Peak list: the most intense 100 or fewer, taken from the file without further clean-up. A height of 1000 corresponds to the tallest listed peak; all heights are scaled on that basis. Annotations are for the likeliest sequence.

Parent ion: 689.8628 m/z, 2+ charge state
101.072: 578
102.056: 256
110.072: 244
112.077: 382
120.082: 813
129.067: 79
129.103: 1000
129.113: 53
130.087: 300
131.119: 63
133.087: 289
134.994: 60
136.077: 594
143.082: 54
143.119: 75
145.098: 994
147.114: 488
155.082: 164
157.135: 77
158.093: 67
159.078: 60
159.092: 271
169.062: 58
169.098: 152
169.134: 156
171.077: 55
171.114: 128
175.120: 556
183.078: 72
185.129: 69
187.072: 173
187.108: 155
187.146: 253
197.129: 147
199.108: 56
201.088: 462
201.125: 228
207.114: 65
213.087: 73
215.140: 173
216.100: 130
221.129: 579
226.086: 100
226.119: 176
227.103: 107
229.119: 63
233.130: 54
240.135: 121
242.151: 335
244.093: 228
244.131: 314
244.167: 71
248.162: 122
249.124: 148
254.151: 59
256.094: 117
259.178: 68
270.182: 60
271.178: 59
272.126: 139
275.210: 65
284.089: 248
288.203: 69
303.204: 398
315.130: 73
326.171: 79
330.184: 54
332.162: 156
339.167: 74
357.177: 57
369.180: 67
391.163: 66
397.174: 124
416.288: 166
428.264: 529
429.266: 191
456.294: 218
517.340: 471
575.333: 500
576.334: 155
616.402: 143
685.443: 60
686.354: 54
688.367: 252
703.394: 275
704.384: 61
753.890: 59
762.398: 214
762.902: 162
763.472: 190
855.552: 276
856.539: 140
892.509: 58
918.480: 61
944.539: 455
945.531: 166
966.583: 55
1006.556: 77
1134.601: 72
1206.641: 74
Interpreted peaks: y1 147.114, y2 303.204, y3 416.288, y4 517.340, y5 616.402, y6 763.472, y7 892.509, y8 1006.556, y10 1206.641, b3 244.131, y1-H2O 129.103, y1-NH3 130.087, b2-H2O 155.082, b3-H2O 226.119, a2 145.098, internal AAE 272.126, internal AEN 315.130, internal NEF 391.163, immonium E 102.056, immonium F 120.082
Call: TAAENEFVTLK[+27.9949]K (90%)
Mods: formylation on K11
Error: -2.1 ppm
Backbone bonds with an ion: 10 of 11
Neutral mass: 1377.711 Da

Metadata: The material is from Homo sapiens. Recorded for this sample: strain: HEK293T; material: mitochondrial lysate pull-down; treatment: bait: TRAP1 wild type. Protease used: trypsin. Instrument: Q Exactive, HCD.